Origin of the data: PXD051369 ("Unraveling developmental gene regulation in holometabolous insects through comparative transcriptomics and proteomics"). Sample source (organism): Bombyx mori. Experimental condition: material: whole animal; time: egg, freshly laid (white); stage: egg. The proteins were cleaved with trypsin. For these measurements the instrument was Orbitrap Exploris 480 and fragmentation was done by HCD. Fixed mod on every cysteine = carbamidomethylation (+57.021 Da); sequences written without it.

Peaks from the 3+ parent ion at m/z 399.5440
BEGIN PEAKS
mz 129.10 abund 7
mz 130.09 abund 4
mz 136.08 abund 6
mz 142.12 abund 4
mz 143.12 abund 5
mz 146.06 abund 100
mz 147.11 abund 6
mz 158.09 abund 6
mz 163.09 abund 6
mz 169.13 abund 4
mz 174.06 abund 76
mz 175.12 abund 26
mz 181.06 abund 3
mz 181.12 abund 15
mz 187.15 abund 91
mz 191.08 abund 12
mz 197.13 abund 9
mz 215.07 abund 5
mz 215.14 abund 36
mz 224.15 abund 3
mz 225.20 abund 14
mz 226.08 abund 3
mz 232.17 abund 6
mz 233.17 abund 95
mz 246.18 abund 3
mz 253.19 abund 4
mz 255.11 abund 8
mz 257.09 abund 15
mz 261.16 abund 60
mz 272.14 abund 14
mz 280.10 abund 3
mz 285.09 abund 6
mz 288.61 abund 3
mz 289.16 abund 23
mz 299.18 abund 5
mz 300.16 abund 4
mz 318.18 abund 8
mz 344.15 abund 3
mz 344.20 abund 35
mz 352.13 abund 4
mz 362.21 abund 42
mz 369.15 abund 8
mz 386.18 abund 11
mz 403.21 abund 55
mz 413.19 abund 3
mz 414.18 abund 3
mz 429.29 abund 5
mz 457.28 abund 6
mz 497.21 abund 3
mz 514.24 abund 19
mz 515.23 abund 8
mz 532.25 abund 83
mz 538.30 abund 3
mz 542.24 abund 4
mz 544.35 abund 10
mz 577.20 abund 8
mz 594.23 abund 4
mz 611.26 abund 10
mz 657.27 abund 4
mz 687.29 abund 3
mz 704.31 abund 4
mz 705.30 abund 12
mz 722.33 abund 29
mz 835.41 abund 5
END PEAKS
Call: FITLW[Trp->Kynurenin]ENNR
Confidence: 0.90
Other possibilities: n/a
Measured neutral mass: 1195.610 Da
Stretches of unproven order: F1-I2
Peaks accounted for:
| m/z | ion |
|---|---|
| 175.12 | y1 |
| 289.16 | y2 |
| 403.21 | y3 |
| 532.25 | y4 |
| 722.33 | y5 |
| 835.41 | y6 |
| 261.16 | b2 |
| 362.21 | b3 |
| 158.09 | y1-NH3 |
| 272.14 | y2-NH3 |
| 386.18 | y3-NH3 |
| 514.24 | y4-H2O |
| 704.31 | y5-H2O |
| 705.30 | y5-NH3 |
| 344.20 | b3-H2O |
| 457.28 | b4-H2O |
| 233.17 | a2 |
| 187.15 | int. IT-CO |
| 197.13 | int. IT-H2O |
| 215.14 | int. IT |